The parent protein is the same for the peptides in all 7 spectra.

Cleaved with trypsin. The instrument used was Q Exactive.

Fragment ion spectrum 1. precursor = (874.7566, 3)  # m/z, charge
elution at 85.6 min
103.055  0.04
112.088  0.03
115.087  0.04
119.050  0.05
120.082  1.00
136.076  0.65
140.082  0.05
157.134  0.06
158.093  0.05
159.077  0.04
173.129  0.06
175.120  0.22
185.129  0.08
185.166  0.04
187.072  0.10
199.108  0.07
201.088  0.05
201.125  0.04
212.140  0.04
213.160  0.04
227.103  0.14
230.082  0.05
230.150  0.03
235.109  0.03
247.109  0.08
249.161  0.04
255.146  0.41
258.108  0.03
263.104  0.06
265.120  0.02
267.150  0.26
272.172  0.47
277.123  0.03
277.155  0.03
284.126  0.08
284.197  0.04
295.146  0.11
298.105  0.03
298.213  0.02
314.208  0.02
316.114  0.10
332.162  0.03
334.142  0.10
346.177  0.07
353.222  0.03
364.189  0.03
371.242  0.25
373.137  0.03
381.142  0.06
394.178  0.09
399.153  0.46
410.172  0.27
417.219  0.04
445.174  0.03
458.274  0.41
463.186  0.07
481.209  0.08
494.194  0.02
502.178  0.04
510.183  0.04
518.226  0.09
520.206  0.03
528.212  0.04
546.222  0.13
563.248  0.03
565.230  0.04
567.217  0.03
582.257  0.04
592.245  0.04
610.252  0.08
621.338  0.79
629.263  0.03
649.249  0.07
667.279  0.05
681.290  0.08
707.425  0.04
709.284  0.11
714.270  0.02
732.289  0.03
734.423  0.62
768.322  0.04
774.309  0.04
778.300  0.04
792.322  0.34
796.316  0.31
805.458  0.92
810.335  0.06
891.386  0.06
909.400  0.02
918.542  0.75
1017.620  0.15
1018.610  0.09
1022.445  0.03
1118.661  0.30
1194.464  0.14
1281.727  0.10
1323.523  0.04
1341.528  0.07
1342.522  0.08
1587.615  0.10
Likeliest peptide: FFDAEGEPEGDFYTVLALYSVPR (confident, 99%)
Peak annotations: 120.08 -> F immonium | 805.46 -> y7+ | 621.34 -> y5+ | 918.54 -> y8+ | 136.08 -> Y immonium | 734.42 -> y6+ | 272.17 -> y2+ | 399.15 -> internal-PEGD | 255.15 -> y2-NH3+ | 458.27 -> y4+ | 796.32 -> b7+ | 1118.66 -> y10+ | 410.17 -> b3+ | 267.15 -> a2+ | 371.24 -> y3+ | 175.12 -> y1+ | 1017.62 -> y9+ | 1194.46 -> b11+ | 227.10 -> internal-EP | 546.22 -> internal-PEGDF | 295.15 -> b2+ | 709.28 -> internal-PEGDFY | 187.07 -> internal-DA | 316.11 -> internal-DAE | 334.14 -> internal-FDA | 1281.73 -> y11+ | 481.21 -> b4+ | 1342.52 -> b12+ isotope | 610.25 -> b5+ | 284.13 -> internal-GEP | 247.11 -> internal-YT-H2O | 185.13 -> internal-LA | 1341.53 -> b12+ | 463.19 -> internal-FDAE | 346.18 -> internal-YTV-H2O | 199.11 -> internal-EP-CO | 263.10 -> internal-FD | 157.13 -> internal-LA-CO | 173.13 -> internal-TV-CO | 667.28 -> b6+ | 201.09 -> internal-AE | 158.09 -> y1-NH3+ | 201.13 -> internal-TV | 159.08 -> internal-DA-CO | 582.26 -> a5+ | 778.30 -> b7-H2O+ | 249.16 -> internal-LY-CO | 213.16 -> internal-VL | 185.17 -> internal-VL-CO | 592.25 -> b5-H2O+ | 284.20 -> internal-VLA | 768.32 -> a7+ | 1323.52 -> b12-H2O+ | 235.11 -> internal-FD-CO | 258.11 -> internal-AEG | 112.09 -> R-NH3 immonium | 277.16 -> internal-LY | 364.19 -> internal-YTV | 298.11 -> internal-DAE-H2O | 373.14 -> internal-DAEG | 314.21 -> internal-TVL | 265.12 -> internal-YT | 298.21 -> internal-LAL

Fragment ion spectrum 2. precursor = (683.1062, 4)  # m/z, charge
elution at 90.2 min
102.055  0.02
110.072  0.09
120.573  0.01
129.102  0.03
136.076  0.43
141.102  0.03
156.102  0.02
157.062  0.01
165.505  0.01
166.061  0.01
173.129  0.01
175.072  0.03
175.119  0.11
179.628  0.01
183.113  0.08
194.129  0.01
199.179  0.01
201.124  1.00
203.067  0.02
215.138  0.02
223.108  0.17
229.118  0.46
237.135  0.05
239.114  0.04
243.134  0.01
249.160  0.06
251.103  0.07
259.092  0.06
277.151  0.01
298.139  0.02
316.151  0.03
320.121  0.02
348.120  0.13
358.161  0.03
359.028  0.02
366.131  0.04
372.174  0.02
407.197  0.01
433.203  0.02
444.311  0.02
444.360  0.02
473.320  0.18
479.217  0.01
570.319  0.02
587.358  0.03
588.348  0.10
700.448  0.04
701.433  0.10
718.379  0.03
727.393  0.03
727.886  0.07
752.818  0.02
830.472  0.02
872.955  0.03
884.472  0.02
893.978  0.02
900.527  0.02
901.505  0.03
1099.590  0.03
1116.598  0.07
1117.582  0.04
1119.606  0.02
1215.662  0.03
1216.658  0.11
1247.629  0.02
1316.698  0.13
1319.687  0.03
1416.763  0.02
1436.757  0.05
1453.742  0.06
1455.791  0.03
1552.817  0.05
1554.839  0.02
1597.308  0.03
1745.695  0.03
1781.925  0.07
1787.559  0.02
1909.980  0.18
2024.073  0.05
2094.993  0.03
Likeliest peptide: DLLDSYIEEVVHTVSEAEINGIKR (confident, 99%)
Peak annotations: 201.12 -> a2+ | 229.12 -> b2+ | 136.08 -> Y immonium | 473.32 -> y4+ | 1909.98 -> y17+ | 223.11 -> internal-SY-CO | 1316.70 -> y12+ | 348.12 -> internal-DSY-H2O | 175.12 -> y1+ | 110.07 -> H immonium | 251.10 -> internal-SY | 1116.60 -> y10+ | 259.09 -> internal-EE | 237.14 -> internal-VH | 1552.82 -> y14+ | 1436.76 -> y13-NH3+ | 700.45 -> y6+ | 239.11 -> internal-HT | 366.13 -> internal-DSY | 1215.66 -> y11+ | 587.36 -> y5+ | 175.07 -> internal-DS-CO | 316.15 -> internal-LDS | 727.39 -> y13++ | 358.16 -> internal-EEV | 1099.59 -> y10-NH3+ | 718.38 -> y13-H2O++ | 215.14 -> internal-IE-CO | 900.53 -> y8+ | 372.17 -> internal-IEE | 298.14 -> internal-LDS-H2O | 203.07 -> internal-DS | 102.06 -> E immonium | 243.13 -> internal-IE | 479.22 -> internal-LDSY

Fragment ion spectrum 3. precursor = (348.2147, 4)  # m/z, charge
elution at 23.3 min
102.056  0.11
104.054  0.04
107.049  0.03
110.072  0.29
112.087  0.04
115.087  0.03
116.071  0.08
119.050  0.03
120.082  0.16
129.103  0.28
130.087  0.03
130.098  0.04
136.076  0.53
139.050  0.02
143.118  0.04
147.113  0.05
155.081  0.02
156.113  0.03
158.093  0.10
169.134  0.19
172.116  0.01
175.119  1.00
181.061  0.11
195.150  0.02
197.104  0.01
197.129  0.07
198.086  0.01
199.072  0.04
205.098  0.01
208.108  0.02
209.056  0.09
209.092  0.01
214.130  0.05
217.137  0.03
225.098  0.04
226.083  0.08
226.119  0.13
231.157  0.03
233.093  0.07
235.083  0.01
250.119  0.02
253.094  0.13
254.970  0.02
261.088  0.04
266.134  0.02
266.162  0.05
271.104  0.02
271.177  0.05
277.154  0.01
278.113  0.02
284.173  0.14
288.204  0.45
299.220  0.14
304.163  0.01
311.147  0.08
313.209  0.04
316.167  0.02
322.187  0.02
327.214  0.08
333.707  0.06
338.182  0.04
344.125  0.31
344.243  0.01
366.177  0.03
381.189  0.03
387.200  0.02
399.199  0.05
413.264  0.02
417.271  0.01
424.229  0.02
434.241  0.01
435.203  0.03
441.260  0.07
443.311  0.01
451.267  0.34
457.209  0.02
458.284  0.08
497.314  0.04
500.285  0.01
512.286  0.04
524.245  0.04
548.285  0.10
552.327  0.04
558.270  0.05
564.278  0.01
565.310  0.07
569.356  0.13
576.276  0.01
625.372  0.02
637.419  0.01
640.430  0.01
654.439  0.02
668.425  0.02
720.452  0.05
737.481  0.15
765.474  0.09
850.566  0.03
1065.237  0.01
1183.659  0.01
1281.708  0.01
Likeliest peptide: RGINKPVIIDHK (confident, 99%)
Peak annotations: 110.07 -> H immonium | 129.10 -> y1-H2O+ | 737.48 -> a7+ | 299.22 -> a3+ | 284.17 -> y2+ | 569.36 -> b5+ | 765.47 -> b7+ | 327.21 -> b3+ | 441.26 -> b4+ | 333.71 -> b6++ | 266.16 -> y2-H2O+ | 214.13 -> b2+ | 399.20 -> y3+ | 147.11 -> y1+ | 512.29 -> y4+ | 552.33 -> b5-NH3+ | 112.09 -> R-NH3 immonium | 130.09 -> y1-NH3+ | 381.19 -> y3-H2O+ | 413.26 -> a4+ | 625.37 -> y5+ | 424.23 -> b4-NH3+ | 197.10 -> b2-NH3+

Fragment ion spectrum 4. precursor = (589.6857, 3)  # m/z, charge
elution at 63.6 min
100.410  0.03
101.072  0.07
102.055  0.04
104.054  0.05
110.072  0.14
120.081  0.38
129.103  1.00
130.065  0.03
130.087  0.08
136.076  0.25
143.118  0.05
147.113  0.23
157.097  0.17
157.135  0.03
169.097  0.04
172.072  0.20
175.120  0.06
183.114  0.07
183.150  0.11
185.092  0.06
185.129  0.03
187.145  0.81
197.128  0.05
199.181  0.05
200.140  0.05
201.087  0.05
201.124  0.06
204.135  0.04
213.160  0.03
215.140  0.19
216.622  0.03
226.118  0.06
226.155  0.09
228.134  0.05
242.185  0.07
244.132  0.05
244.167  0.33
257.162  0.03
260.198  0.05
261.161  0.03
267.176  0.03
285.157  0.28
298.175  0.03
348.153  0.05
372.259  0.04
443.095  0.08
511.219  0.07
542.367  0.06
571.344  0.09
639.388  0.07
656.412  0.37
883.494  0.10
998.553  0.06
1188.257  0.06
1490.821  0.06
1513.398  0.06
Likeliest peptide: TLDKLIENAINGIKPK (confident, 99%)
Peak annotations: 129.10 -> y1-H2O+ | 187.15 -> a2+ | 656.41 -> y6+ | 244.17 -> y2+ | 285.16 -> internal-ING | 147.11 -> y1+ | 215.14 -> b2+ | 226.16 -> y2-H2O+ | 571.34 -> b5+ | 130.09 -> y1-NH3+ | 639.39 -> y6-NH3+ | 542.37 -> y5+ | 998.55 -> b9+ | 197.13 -> b2-H2O+ | 372.26 -> y3+ | 102.06 -> E immonium

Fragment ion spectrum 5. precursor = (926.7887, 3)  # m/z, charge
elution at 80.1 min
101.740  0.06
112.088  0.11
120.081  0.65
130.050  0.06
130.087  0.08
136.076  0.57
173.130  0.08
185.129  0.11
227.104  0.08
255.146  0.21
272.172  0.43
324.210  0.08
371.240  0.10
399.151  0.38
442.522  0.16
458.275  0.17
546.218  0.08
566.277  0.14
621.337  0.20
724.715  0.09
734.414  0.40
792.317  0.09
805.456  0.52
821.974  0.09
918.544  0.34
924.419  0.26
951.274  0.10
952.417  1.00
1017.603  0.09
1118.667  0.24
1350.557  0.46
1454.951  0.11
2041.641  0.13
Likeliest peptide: RFFDAEGEPEGDFYTVLALYSVPR (confident, 99%)
Peak annotations: 952.42 -> b8+ | 120.08 -> F immonium | 136.08 -> Y immonium | 805.46 -> y7+ | 1350.56 -> b12+ | 272.17 -> y2+ | 734.41 -> y6+ | 399.15 -> internal-PEGD | 918.54 -> y8+ | 924.42 -> a8+ | 1118.67 -> y10+ | 255.15 -> y2-NH3+ | 621.34 -> y5+ | 458.28 -> y4+ | 566.28 -> b4+ | 112.09 -> R-NH3 immonium | 185.13 -> internal-LA | 371.24 -> y3+ | 1017.60 -> y9+ | 227.10 -> internal-EP | 546.22 -> internal-PEGDF

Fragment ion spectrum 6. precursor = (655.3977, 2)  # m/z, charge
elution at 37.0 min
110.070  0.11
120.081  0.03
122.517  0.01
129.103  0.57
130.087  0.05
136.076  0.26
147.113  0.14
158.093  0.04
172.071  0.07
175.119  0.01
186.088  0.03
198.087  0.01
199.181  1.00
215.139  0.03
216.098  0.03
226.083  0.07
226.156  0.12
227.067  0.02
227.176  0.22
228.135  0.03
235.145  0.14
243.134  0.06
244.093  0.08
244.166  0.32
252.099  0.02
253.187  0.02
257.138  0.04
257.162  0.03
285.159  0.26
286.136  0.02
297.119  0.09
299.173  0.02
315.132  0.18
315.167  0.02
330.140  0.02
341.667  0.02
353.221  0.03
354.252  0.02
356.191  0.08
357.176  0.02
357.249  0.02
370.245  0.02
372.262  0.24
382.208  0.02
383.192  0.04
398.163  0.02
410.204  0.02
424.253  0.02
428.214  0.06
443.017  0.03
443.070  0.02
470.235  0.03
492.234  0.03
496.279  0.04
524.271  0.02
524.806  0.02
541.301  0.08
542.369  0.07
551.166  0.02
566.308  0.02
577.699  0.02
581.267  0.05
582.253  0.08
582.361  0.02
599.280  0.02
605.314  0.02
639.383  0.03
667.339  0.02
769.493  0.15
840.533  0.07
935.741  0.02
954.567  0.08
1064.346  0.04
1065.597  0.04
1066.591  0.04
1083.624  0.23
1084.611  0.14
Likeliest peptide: LIENAINGIKPK (confident, 99%)
Peak annotations: 199.18 -> a2+ | 129.10 -> y1-H2O+ | 244.17 -> y2+ | 285.16 -> internal-ING | 372.26 -> y3+ | 1083.62 -> y10+ | 227.18 -> b2+ | 315.13 -> internal-ENA | 769.49 -> y7+ | 147.11 -> y1+ | 226.16 -> y2-H2O+ | 297.12 -> internal-ENA-H2O | 244.09 -> internal-EN | 954.57 -> y9+ | 356.19 -> internal-AING | 541.30 -> b5+ | 172.07 -> internal-NG | 226.08 -> internal-EN-H2O | 542.37 -> y5+ | 840.53 -> y8+ | 243.13 -> internal-IE | 428.21 -> internal-IENA | 130.09 -> y1-NH3+ | 1066.59 -> y10-NH3+ | 1065.60 -> y10-H2O+ | 158.09 -> internal-NA-CO | 639.38 -> y6-NH3+ | 186.09 -> internal-NA | 215.14 -> internal-IE-CO | 228.14 -> internal-IN | 216.10 -> internal-EN-CO | 357.18 -> internal-IEN | 524.27 -> b5-NH3+ | 299.17 -> internal-NAI | 354.25 -> y3-H2O+ | 524.81 -> b10-H2O++

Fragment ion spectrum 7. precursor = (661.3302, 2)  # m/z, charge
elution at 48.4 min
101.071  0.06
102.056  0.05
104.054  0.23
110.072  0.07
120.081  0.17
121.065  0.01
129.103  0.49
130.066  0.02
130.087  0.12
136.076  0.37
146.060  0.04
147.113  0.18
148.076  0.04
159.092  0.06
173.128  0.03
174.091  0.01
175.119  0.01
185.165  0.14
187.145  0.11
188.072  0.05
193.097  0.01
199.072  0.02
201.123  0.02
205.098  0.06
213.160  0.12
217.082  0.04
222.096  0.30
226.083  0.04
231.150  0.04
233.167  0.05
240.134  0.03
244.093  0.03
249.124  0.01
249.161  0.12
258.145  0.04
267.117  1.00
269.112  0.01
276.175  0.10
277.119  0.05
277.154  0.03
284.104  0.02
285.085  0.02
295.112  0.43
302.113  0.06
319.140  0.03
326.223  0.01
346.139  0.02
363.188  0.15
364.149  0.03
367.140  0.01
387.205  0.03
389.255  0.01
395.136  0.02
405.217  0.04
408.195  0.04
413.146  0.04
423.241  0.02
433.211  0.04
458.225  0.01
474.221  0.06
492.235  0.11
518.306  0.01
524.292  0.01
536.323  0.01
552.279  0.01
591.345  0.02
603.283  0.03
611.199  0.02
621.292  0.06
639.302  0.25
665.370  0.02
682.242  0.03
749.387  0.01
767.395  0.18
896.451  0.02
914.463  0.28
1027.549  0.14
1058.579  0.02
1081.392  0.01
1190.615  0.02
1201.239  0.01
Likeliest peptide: MYIFKFESEK (confident, 99%)
Peak annotations: 267.12 -> a2+ | 129.10 -> y1-H2O+ | 295.11 -> b2+ | 136.08 -> Y immonium | 914.46 -> y7+ | 639.30 -> y5+ | 104.05 -> M immonium | 767.40 -> y6+ | 147.11 -> y1+ | 120.08 -> F immonium | 363.19 -> y3+ | 1027.55 -> y8+ | 130.09 -> y1-NH3+ | 249.16 -> internal-YI-CO | 492.24 -> y4+ | 621.29 -> y5-H2O+ | 474.22 -> y4-H2O+ | 277.12 -> internal-FE | 102.06 -> E immonium | 405.22 -> internal-KFE | 217.08 -> internal-ES | 408.20 -> b3+ | 258.15 -> y2-H2O+ | 387.21 -> internal-KFE-H2O | 277.15 -> internal-YI | 364.15 -> internal-FES | 199.07 -> internal-ES-H2O | 1190.62 -> y9+ | 896.45 -> y7-H2O+ | 346.14 -> internal-FES-H2O | 423.24 -> internal-FKF | 536.32 -> internal-IFKF | 749.39 -> y6-H2O+ | 389.26 -> internal-IFK | 249.12 -> internal-FE-CO

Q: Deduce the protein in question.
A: Lipoprotein (FUT82_13800, A0A0B7GT51, Treponema phagedenis).

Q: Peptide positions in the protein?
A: RGINKPVIIDHK (24-35), MYIFKFESEK (63-72), DLLDSYIEEVVHTVSEAEINGIKR (113-136), RFFDAEGEPEGDFYTVLALYSVPR (145-168), FFDAEGEPEGDFYTVLALYSVPR (146-168), TLDKLIENAINGIKPK (170-185), LIENAINGIKPK (174-185).

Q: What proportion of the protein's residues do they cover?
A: Sequence coverage: 86/204 residues, 42%.